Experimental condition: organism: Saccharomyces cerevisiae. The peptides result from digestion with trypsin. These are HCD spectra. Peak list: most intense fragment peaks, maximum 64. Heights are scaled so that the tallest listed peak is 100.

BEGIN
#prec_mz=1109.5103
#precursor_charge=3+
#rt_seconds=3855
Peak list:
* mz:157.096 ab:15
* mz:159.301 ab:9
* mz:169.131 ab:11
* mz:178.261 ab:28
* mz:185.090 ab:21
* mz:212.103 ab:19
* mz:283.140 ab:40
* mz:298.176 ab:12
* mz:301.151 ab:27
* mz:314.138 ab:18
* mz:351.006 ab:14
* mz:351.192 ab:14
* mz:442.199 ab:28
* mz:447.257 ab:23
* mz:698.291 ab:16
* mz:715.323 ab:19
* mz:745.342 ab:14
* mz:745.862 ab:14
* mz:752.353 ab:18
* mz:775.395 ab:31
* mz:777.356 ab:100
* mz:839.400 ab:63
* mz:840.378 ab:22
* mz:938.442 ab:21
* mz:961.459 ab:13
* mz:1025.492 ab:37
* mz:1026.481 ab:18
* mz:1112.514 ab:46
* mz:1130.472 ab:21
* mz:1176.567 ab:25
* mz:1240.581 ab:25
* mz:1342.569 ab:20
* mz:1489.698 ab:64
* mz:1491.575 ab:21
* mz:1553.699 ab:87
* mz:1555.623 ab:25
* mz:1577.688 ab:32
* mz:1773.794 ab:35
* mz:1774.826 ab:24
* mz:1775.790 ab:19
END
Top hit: AASALTESSDNEKDASPVPSEQSSVSSAM(ox)SNVK
Chance of being right: 0.90
Mods: oxidation on M29 | Elemental formula: C133H220N38O59S | Theoretical neutral mass: 3325.5104 Da | Share of listed intensity explained: 56% | Neutral mass: 3325.509 Da
Identified fragments:
777.356	y15^2
1553.699	y15
839.400	y8
1112.514	y11
283.140	b4-H2O
1025.492	y10
1773.794	b18
1577.688	b16
775.395	y8-CH4SO
301.151	b4
1240.581	y12
447.257	y4
185.090	internal SP
212.103	b3-H2O
752.353	y7
157.096	internal SP-CO